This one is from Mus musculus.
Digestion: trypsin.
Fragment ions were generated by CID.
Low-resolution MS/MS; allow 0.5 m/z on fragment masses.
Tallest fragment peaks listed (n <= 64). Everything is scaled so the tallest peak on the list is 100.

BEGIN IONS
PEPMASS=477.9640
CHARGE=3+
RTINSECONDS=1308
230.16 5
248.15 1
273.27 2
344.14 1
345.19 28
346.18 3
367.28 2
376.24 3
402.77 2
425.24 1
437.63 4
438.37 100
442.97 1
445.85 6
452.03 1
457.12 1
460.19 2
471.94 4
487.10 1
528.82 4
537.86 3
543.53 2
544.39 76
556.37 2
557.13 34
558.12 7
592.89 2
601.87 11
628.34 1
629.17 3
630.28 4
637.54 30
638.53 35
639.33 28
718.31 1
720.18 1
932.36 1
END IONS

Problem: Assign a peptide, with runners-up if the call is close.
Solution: (tmt)-DPDAAK(tmt)K(tmt)
Reliability: 99%
Runners-up: nothing close

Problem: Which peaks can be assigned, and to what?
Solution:
345.19 b1
367.28 y2(2+)
376.24 y1
402.77 y3(2+)
438.37 y4(2+)
471.94 precursor-18(3+)
528.82 b6(2+)
544.39 y6(2+)
557.13 b3
558.12 b3+i